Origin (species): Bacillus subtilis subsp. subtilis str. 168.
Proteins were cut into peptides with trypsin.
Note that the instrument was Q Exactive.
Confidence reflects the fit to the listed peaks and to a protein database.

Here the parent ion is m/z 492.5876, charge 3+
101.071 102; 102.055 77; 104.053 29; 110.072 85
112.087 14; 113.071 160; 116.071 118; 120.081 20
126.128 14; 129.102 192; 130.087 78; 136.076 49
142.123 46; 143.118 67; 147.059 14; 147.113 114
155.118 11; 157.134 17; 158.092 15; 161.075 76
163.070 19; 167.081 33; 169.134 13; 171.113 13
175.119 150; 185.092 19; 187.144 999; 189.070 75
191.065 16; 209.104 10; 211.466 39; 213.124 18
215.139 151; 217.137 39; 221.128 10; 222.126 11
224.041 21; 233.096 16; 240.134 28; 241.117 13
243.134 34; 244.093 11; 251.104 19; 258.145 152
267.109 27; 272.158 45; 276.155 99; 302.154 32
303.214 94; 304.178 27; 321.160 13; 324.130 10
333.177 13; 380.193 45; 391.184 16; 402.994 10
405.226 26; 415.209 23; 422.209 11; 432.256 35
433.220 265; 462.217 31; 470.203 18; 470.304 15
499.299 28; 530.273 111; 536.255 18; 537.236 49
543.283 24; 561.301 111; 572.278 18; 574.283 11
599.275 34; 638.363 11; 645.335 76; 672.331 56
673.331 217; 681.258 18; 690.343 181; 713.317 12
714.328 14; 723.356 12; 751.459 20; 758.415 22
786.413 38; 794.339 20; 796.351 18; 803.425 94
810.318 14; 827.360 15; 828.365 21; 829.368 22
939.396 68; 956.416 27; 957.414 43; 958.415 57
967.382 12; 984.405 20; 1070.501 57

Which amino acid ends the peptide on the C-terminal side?
That is arginine (R).

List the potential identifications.
RFEPE[+14.0157]LEEEKR [0.90]

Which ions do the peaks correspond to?
175.12 = y1; 303.21 = y2; 432.26 = y3; 561.30 = y4; 690.34 = y5; 803.43 = y6; 304.18 = b2; 433.22 = b3; 530.27 = b4; 673.33 = b5; 786.41 = b6; 158.09 = y1-NH3; 543.28 = y4-H2O; 672.33 = y5-H2O; 415.21 = b3-H2O; 405.23 = a3; 645.34 = a5; 758.42 = a6; 102.06 = Imm-E; 112.09 = Imm-R-NH3; 120.08 = Imm-F

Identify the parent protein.
Glycerol kinase (glpK, P18157), residues 468 to 478.

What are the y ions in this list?
y1, y2, y3, y4, y5 and y6.

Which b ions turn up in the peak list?
b2, b3, b4, b5 and b6.

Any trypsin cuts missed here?
Missed after R1 and K10; count 2.